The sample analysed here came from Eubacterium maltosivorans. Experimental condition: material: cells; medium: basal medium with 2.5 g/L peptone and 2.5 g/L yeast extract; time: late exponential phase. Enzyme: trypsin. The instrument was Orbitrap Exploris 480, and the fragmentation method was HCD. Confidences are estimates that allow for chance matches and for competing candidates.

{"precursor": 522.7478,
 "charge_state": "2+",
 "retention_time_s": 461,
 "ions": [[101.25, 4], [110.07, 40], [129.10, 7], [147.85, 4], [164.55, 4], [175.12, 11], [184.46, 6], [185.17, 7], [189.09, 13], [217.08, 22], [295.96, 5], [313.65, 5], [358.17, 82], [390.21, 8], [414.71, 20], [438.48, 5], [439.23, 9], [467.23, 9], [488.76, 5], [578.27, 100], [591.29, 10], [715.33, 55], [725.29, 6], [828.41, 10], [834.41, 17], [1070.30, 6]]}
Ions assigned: y1 +R = 175.12 | y3 +SQ = 390.21 | y5 +GM = 578.27 | y6 +H = 715.33 | y6(2+) = 358.17 | y7 +I = 828.41 | y7(2+) = 414.71 | b2 +SE = 217.08 | a2 = 189.09 | imm H = 110.07
Possible sequences: {"SEIHGMSQR": "very strong"}
Modified residues: none
Formula: C41H69N15O15S
Theoretical neutral mass: 1043.4818 Da
Error: -0.7 ppm
Explained intensity: 77%
Taxon: Eubacterium maltosivorans
Measured neutral mass: 1043.481 Da
Residues the ladder does not order: S1-E2, G5-M6, S7-Q8